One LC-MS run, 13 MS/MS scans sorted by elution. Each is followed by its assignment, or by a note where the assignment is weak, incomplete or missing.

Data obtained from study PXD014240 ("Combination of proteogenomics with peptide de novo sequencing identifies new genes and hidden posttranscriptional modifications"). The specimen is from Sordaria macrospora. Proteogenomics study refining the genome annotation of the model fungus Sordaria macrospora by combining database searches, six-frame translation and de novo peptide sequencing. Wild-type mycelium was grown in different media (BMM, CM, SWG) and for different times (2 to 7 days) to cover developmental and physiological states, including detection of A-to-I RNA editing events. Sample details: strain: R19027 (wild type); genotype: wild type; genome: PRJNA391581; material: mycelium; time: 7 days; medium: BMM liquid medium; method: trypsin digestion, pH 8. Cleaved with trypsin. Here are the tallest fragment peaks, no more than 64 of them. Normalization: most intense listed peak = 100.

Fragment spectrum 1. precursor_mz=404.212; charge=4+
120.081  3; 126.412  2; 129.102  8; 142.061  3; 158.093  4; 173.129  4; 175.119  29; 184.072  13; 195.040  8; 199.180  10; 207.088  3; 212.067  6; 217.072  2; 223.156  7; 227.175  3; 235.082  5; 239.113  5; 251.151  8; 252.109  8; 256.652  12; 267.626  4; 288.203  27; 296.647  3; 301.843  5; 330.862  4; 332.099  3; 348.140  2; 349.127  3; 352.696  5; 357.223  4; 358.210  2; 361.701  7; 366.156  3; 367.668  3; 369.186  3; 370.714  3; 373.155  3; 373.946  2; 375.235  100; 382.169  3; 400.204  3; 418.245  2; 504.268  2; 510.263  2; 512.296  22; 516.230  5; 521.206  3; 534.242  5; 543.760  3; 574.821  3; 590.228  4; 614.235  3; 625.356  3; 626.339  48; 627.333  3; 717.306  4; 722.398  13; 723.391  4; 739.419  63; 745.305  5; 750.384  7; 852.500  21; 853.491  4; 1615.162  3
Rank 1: NNHTGTHILNHSLR (0.99)
Chemical formula: C67H108N26O21
Intensity explained: 73%
Neutral mass: 1612.819 Da
What each peak is: 158.093 -> y(1)-NH3; 175.119 -> y(1); 199.180 -> internal IL-CO; 212.067 -> b(2)-NH3; 223.156 -> internal HI-CO; 227.175 -> internal IL; 239.113 -> internal HT; 251.151 -> internal HI; 252.109 -> internal NH; 256.652 -> y(4)(2+); 288.203 -> y(2); 348.140 -> b(3)-H2O; 349.127 -> b(3)-NH3; 357.223 -> y(3)-H2O; 358.210 -> y(3)-NH3; 361.701 -> y(6)-NH3(2+); 366.156 -> b(3); 373.155 -> b(7)-NH3(2+); 375.235 -> y(3); 418.245 -> y(7)-NH3(2+); 512.296 -> y(4); 626.339 -> y(5); 722.398 -> y(6)-NH3; 739.419 -> y(6); 745.305 -> b(7)-NH3; 852.500 -> y(7)

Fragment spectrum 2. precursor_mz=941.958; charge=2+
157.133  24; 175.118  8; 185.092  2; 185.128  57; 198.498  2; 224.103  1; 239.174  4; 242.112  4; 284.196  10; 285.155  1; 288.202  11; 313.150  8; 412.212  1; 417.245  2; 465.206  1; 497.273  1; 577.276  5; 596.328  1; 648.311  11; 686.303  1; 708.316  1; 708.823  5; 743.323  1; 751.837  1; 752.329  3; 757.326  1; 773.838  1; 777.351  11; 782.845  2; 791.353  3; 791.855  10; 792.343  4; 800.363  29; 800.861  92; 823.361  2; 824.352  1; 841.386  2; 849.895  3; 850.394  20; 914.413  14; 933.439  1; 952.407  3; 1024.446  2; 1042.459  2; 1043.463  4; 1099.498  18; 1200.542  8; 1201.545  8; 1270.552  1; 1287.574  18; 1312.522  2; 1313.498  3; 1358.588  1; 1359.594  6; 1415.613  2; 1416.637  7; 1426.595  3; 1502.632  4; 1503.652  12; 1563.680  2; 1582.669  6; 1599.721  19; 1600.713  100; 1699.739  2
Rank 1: AIVPSGASTGQHEAC[Carbamidomethyl]ELR (0.99)
Chemical formula: C77H127N25O28S
Intensity explained: 50%
Neutral mass: 1881.901 Da
What each peak is: 157.133 -> a(2); 175.118 -> y(1); 185.092 -> internal PS; 185.128 -> b(2); 224.103 -> internal PSG-H2O; 242.112 -> internal PSG; 284.196 -> b(3); 288.202 -> y(2); 313.150 -> internal PSGA; 417.245 -> y(3); 577.276 -> y(4); 648.311 -> y(5); 708.316 -> y(13)(2+); 743.323 -> y(14)-NH3(2+); 751.837 -> y(14)(2+); 777.351 -> y(6); 791.353 -> y(15)-H2O(2+); 791.855 -> y(15)-NH3(2+); 800.363 -> y(15)(2+); 841.386 -> y(16)-NH3(2+); 849.895 -> y(16)(2+); 914.413 -> y(7); 933.439 -> parent-NH3(2+); 1024.446 -> y(8)-H2O; 1042.459 -> y(8); 1099.498 -> y(9); 1200.542 -> y(10); 1201.545 -> y(10) isotope; 1270.552 -> y(11)-NH3; 1287.574 -> y(11); 1415.613 -> y(13); 1582.669 -> y(15)-NH3; 1599.721 -> y(15)

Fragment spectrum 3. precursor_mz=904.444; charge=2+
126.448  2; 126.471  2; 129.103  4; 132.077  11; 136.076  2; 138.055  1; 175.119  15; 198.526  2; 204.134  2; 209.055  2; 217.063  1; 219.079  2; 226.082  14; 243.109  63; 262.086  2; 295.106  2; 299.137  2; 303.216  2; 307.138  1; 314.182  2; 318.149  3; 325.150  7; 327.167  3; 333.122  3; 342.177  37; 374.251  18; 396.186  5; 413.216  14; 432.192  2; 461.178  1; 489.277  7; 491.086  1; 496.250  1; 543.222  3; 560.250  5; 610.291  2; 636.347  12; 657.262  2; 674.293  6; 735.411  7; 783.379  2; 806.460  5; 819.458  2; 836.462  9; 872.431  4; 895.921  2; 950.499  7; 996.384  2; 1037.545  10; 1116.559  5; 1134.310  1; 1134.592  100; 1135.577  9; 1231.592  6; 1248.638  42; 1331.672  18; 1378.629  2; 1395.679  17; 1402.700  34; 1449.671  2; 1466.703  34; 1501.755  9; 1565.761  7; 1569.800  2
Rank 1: NQVAM[Oxidation]NPSNTVFDAKR (0.99)
Chemical formula: C75H122N24O26S
Intensity explained: 86%
Neutral mass: 1806.873 Da
What each peak is: 175.119 -> y(1); 219.079 -> internal AM[Oxidation]; 226.082 -> b(2)-NH3; 243.109 -> b(2); 262.086 -> internal M[Oxidation]N; 299.137 -> internal NPS; 303.216 -> y(2); 314.182 -> a(3); 318.149 -> internal VAM[Oxidation]; 325.150 -> b(3)-NH3; 333.122 -> internal AM[Oxidation]N; 342.177 -> b(3); 374.251 -> y(3); 396.186 -> b(4)-NH3; 413.216 -> b(4); 432.192 -> internal VAM[Oxidation]N; 489.277 -> y(4); 496.250 -> b(5)-CH4SO; 543.222 -> b(5)-NH3; 560.250 -> b(5); 610.291 -> b(6)-CH4SO; 636.347 -> y(5); 657.262 -> b(6)-NH3; 674.293 -> b(6); 735.411 -> y(6); 836.462 -> y(7); 895.921 -> parent-NH3(2+); 950.499 -> y(8); 1037.545 -> y(9); 1134.592 -> y(10); 1248.638 -> y(11); 1331.672 -> y(12)-CH4SO; 1378.629 -> y(12)-NH3; 1395.679 -> y(12); 1402.700 -> y(13)-CH4SO; 1449.671 -> y(13)-NH3; 1466.703 -> y(13); 1565.761 -> y(14)

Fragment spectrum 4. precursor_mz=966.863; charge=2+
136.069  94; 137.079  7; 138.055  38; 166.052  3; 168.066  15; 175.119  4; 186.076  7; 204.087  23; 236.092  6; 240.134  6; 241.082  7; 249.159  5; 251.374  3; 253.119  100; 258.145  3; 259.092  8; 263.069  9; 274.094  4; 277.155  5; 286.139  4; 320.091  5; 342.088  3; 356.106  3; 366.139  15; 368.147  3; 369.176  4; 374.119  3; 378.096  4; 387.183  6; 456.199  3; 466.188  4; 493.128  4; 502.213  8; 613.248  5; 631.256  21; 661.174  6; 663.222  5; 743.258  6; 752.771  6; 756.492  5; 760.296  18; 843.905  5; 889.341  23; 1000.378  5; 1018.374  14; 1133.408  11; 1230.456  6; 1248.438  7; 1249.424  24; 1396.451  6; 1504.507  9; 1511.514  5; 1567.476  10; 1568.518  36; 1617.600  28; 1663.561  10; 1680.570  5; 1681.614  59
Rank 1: KEEDEEEEDDM[Oxidation]DGLYA (0.99)
Chemical formula: C77H113N17O39S
Intensity explained: 33%
Neutral mass: 1931.711 Da
What each peak is: 240.134 -> b(2)-H2O; 253.119 -> y(2); 258.145 -> b(2); 286.139 -> internal DGL; 320.091 -> internal M[Oxidation]DG; 356.106 -> internal EED-H2O; 369.176 -> b(3)-H2O; 374.119 -> internal EED; 378.096 -> internal DDM[Oxidation]; 387.183 -> b(3); 502.213 -> b(4); 613.248 -> b(5)-H2O; 631.256 -> b(5); 760.296 -> b(6); 889.341 -> b(7); 1000.378 -> b(8)-H2O; 1018.374 -> b(8); 1133.408 -> b(9); 1248.438 -> b(10)

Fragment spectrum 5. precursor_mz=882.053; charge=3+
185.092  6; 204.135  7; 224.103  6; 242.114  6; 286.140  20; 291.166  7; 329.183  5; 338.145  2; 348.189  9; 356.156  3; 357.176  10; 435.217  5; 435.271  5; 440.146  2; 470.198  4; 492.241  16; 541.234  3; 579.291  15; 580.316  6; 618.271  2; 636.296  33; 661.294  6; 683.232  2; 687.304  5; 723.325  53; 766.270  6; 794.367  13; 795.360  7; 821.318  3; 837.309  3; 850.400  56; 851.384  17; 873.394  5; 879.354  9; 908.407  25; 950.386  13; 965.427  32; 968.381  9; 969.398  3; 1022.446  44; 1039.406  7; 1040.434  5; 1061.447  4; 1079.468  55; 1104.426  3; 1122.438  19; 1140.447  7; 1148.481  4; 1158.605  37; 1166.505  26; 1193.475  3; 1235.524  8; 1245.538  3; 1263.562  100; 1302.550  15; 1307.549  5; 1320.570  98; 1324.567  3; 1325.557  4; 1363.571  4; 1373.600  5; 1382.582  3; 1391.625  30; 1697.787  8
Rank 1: GDLAGDYEM[Oxidation]ATIAGPSGGGGGASGSGSGSGK (0.99)
Chemical formula: C105H166N32O46S
Intensity explained: 77%
Neutral mass: 2643.137 Da
What each peak is: 185.092 -> internal PS; 204.135 -> y(2); 224.103 -> internal GPS-H2O; 242.114 -> internal GPS; 286.140 -> b(3); 291.166 -> y(3); 329.183 -> a(4); 348.189 -> y(4); 356.156 -> internal PSGGG; 357.176 -> b(4); 435.217 -> y(5); 440.146 -> internal YEM[Oxidation]; 492.241 -> y(6); 636.296 -> y(8); 687.304 -> y(19)-H2O(2+); 723.325 -> y(9); 794.367 -> y(10); 821.318 -> b(8); 851.384 -> y(11); 908.407 -> y(12); 965.427 -> y(13); 968.381 -> b(9); 1022.446 -> y(14); 1039.406 -> b(10); 1061.447 -> y(15)-H2O; 1079.468 -> y(15); 1122.438 -> b(11)-H2O; 1140.447 -> b(11); 1148.481 -> y(16)-H2O; 1166.505 -> y(16); 1235.524 -> b(12)-H2O; 1245.538 -> y(17)-H2O; 1263.562 -> y(17); 1302.550 -> y(18)-H2O; 1320.570 -> y(18); 1324.567 -> b(13); 1363.571 -> b(14)-H2O; 1373.600 -> y(19)-H2O; 1391.625 -> y(19)

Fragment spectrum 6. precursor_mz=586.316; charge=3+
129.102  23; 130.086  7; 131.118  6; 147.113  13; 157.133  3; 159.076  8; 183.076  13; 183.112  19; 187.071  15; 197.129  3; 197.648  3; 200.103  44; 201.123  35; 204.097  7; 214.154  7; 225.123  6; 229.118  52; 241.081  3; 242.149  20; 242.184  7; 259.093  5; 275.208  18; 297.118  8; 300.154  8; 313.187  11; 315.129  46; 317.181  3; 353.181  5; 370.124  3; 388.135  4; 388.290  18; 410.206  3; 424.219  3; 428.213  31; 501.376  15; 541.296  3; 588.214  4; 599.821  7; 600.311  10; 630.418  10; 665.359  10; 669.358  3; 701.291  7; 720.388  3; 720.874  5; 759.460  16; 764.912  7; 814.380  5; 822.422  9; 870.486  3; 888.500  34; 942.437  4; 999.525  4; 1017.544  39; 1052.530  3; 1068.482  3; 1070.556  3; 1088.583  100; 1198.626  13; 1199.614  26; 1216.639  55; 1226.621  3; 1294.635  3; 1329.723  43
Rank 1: IDAQIQAEEEEILKK (0.99)
Chemical formula: C76H129N19O28
Intensity explained: 88%
Neutral mass: 1755.926 Da
What each peak is: 129.102 -> y(1)-H2O; 130.086 -> y(1)-NH3; 147.113 -> y(1); 159.076 -> internal DA-CO; 187.071 -> internal DA; 200.103 -> internal AQ; 201.123 -> a(2); 214.154 -> internal QI-CO; 229.118 -> b(2); 241.081 -> internal EE-H2O; 242.149 -> internal QI; 242.184 -> internal LK; 259.093 -> internal EE; 275.208 -> y(2); 300.154 -> b(3); 313.187 -> internal AQI; 315.129 -> internal DAQ; 370.124 -> internal EEE-H2O; 388.135 -> internal EEE; 388.290 -> y(3); 410.206 -> b(4)-H2O; 428.213 -> b(4); 501.376 -> y(4); 541.296 -> b(5); 599.821 -> y(10)-H2O(2+); 600.311 -> y(10)-NH3(2+); 630.418 -> y(5); 665.359 -> y(11)(2+); 669.358 -> b(6); 720.388 -> y(12)-H2O(2+); 720.874 -> y(12)-NH3(2+); 759.460 -> y(6); 764.912 -> y(13)(2+); 822.422 -> y(14)(2+); 870.486 -> y(7)-H2O; 888.500 -> y(7); 999.525 -> y(8)-H2O; 1017.544 -> y(8); 1088.583 -> y(9); 1198.626 -> y(10)-H2O; 1199.614 -> y(10)-NH3; 1216.639 -> y(10); 1329.723 -> y(11)

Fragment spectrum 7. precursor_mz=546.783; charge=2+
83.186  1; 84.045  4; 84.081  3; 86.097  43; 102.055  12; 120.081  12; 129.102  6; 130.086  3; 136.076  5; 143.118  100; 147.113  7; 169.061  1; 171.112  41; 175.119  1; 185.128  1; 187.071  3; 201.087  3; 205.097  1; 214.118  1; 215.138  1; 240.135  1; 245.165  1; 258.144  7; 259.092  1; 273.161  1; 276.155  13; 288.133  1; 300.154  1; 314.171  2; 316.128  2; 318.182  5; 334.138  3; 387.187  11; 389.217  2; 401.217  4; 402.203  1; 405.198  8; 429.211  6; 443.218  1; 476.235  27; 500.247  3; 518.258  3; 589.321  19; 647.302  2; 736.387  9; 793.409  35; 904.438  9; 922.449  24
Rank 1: GLEGFLAEEK (0.99)
Chemical formula: C49H77N11O17
Intensity explained: 92%
Neutral mass: 1091.551 Da
What each peak is: 84.045 -> E-H2O immonium; 84.081 -> K-NH3 immonium; 86.097 -> L/I immonium; 102.055 -> E immonium; 120.081 -> F immonium; 129.102 -> y(1)-H2O; 130.086 -> y(1)-NH3; 143.118 -> a(2); 147.113 -> y(1); 169.061 -> internal EG-H2O; 171.112 -> b(2); 185.128 -> internal LA; 187.071 -> internal EG; 201.087 -> internal AE; 205.097 -> internal GF; 258.144 -> y(2)-H2O; 259.092 -> internal EE; 276.155 -> y(2); 300.154 -> b(3); 314.171 -> internal LAE; 316.128 -> internal EGF-H2O; 318.182 -> internal GFL; 334.138 -> internal EGF; 387.187 -> y(3)-H2O; 389.217 -> internal GFLA; 405.198 -> y(3); 476.235 -> y(4); 589.321 -> y(5); 736.387 -> y(6); 793.409 -> y(7); 904.438 -> y(8)-H2O; 922.449 -> y(8)

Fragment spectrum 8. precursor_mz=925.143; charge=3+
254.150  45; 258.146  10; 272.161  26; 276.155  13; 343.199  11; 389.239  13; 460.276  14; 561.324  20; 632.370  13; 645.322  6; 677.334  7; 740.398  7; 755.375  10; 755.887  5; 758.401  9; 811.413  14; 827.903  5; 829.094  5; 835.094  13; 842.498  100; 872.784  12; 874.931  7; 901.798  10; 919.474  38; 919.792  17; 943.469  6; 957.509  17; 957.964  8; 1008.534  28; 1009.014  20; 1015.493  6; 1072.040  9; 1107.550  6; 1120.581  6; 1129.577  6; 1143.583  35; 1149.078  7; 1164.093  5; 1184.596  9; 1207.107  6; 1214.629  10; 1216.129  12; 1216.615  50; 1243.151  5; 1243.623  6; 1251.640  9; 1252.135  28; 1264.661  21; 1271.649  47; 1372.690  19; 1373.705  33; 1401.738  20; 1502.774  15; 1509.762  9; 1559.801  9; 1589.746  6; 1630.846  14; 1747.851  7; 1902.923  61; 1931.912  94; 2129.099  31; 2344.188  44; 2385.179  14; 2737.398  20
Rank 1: ASLASSQLLHQQHTGAGEDPLATALEK (0.99)
Chemical formula: C118H193N35O42
Intensity explained: 76%
Neutral mass: 2772.407 Da
What each peak is: 254.150 -> b(3)-H2O; 258.146 -> y(2)-H2O; 272.161 -> b(3); 276.155 -> y(2); 343.199 -> b(4); 389.239 -> y(3); 460.276 -> y(4); 561.324 -> y(5); 632.370 -> y(6); 645.322 -> b(7); 740.398 -> b(8)-H2O; 755.375 -> y(15)(2+); 758.401 -> b(8); 842.498 -> y(8); 874.931 -> y(17)-NH3(2+); 919.474 -> parent-NH3(3+); 943.469 -> y(18)-NH3(2+); 957.509 -> y(9); 957.964 -> b(19)-NH3(2+); 1008.534 -> b(10); 1120.581 -> y(21)-NH3(2+); 1143.583 -> y(11); 1149.078 -> b(23)-NH3(2+); 1164.093 -> y(22)-NH3(2+); 1184.596 -> b(24)-NH3(2+); 1207.107 -> y(23)-H2O(2+); 1214.629 -> y(12); 1216.129 -> y(23)(2+); 1251.640 -> y(24)(2+); 1264.661 -> b(12); 1271.649 -> y(13); 1372.690 -> y(14); 1401.738 -> b(13); 1502.774 -> b(14); 1509.762 -> y(15); 1559.801 -> b(15); 1630.846 -> b(16); 1747.851 -> y(17)-H2O; 1902.923 -> y(18); 1931.912 -> b(19); 2129.099 -> y(20); 2344.188 -> y(22); 2385.179 -> b(24)

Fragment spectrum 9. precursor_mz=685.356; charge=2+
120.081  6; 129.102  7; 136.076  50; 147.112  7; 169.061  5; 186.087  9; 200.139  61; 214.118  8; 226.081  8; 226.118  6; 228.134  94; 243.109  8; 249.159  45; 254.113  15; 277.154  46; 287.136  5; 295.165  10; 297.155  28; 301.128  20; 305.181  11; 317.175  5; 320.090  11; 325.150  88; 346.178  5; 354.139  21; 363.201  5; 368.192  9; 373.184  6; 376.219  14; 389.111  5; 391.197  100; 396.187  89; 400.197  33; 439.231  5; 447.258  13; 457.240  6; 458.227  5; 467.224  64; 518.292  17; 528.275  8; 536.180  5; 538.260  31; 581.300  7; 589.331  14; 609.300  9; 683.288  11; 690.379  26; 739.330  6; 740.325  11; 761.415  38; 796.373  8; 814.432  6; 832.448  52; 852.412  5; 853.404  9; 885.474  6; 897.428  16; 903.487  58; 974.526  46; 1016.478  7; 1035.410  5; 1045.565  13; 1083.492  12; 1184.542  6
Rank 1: [Gln->pyro-Glu]-QAAAAAAAATAAAAGTK (0.99)
Chemical formula: C57H96N18O21
Intensity explained: 51%
Neutral mass: 1368.697 Da
What each peak is: 129.102 -> y(1)-H2O; 147.112 -> y(1); 214.118 -> internal AAA; 226.118 -> a(3); 254.113 -> b(3); 297.155 -> a(4); 305.181 -> y(3); 325.150 -> b(4); 368.192 -> a(5); 376.219 -> y(4); 396.187 -> b(5); 439.231 -> a(6); 447.258 -> y(5); 467.224 -> b(6); 518.292 -> y(6); 538.260 -> b(7); 581.300 -> a(8); 589.331 -> y(7); 609.300 -> b(8); 690.379 -> y(8); 761.415 -> y(9); 814.432 -> y(10)-H2O; 832.448 -> y(10); 852.412 -> b(11); 885.474 -> y(11)-H2O; 903.487 -> y(11); 974.526 -> y(12); 1045.565 -> y(13)
Likely also present: NATWTLSNFC[Carbamidomethyl]R [z=2] - 186.087 -> b(2); 287.136 -> b(3); 683.288 -> y(5); 796.373 -> y(6); 897.428 -> y(7); 1184.542 -> y(9)

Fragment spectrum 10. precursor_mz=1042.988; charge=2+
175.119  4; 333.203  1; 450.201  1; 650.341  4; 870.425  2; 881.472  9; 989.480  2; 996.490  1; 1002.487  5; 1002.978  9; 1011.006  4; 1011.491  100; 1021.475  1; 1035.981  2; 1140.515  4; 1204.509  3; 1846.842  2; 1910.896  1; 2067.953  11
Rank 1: RGFPGYM[Oxidation]YTDLSTIYER (0.60)
Neutral mass: 2083.961 Da
What each peak is: 175.119 -> y(1); 333.203 -> a(3); 450.201 -> y(3)-NH3; 881.472 -> y(7); 996.490 -> y(8); 1140.515 -> b(10)-CH4SO; 1204.509 -> b(10)

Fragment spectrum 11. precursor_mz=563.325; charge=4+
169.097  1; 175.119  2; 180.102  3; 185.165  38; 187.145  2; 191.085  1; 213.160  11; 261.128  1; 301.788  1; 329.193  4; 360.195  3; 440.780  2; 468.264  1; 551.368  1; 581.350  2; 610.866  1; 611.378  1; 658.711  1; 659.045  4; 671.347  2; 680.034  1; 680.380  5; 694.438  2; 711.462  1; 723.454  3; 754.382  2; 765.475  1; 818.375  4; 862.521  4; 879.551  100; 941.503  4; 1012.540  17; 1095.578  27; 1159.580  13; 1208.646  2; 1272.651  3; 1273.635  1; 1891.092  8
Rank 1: VIM[Oxidation]ATNRLDILDPALLRPGR (0.90)
Chemical formula: C98H172N30O28S
Intensity explained: 64%
Neutral mass: 2249.271 Da
What each peak is: 169.097 -> internal PA; 175.119 -> y(1); 185.165 -> a(2); 213.160 -> b(2); 261.128 -> internal IM[Oxidation]; 329.193 -> y(3); 360.195 -> b(3); 468.264 -> y(4)-NH3; 551.368 -> internal PALLR; 581.350 -> y(5)-NH3; 694.438 -> y(6)-NH3; 711.462 -> y(6); 765.475 -> y(7)-NH3; 862.521 -> y(8)-NH3; 879.551 -> y(8); 1891.092 -> y(17)

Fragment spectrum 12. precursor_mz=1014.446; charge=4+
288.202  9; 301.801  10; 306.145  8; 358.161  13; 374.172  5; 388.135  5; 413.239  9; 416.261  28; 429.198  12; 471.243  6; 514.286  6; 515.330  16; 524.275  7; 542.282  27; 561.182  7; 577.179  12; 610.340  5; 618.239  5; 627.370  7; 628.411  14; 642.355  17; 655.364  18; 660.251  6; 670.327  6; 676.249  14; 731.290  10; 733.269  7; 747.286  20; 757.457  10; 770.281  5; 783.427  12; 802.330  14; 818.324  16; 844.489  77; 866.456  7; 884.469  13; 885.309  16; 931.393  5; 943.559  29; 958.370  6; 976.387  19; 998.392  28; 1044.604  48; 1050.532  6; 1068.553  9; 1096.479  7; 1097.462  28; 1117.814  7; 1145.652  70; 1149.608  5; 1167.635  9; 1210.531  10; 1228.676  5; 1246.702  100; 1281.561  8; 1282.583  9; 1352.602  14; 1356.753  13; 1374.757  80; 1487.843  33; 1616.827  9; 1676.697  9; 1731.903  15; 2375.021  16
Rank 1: VSNSFAVPFEEDDKDPSVWFLDHNYVESM[Oxidation]NDMFK (0.30); or VSNSFAVPFEEDDKDPSVWFLDHNYVESMNDM[Oxidation]FK (0.25)
Positional isomers that this scan does not fully resolve.
Neutral mass: 4053.755 Da
What each peak is, taking the likeliest candidate: 2375.021 -> y(19)
Likely also present: ALLDELQTTTVSELVQLR [z=2] - 288.202 -> y(2); 413.239 -> b(4); 416.261 -> y(3); 515.330 -> y(4); 542.282 -> b(5); 628.411 -> y(5); 655.364 -> b(6); 757.457 -> y(6); 783.427 -> b(7); 844.489 -> y(7); 884.469 -> b(8); 943.559 -> y(8); 1044.604 -> y(9); 1145.652 -> y(10); 1246.702 -> y(11); 1374.757 -> y(12); 1487.843 -> y(13); 1731.903 -> y(15)

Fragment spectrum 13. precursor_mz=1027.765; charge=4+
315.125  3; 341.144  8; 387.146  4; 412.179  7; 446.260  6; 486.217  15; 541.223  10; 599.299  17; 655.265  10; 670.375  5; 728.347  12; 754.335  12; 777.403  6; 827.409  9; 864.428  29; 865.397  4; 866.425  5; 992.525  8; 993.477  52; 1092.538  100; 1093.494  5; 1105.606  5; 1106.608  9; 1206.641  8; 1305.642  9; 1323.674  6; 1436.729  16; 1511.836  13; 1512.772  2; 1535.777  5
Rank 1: AVDAEIEVTETPNQFLHLAAIPENAENVVESTTEDALK (0.90)
Chemical formula: C178H283N45O66
Intensity explained: 72%
Neutral mass: 4107.031 Da
What each peak is: 341.144 -> internal PEN; 412.179 -> internal PENA; 446.260 -> y(4); 486.217 -> b(5); 541.223 -> internal PENAE; 599.299 -> b(6); 655.265 -> internal PENAEN; 728.347 -> b(7); 777.403 -> y(7); 827.409 -> b(8); 864.428 -> y(8); 993.477 -> y(9); 1092.538 -> y(10); 1305.642 -> y(12)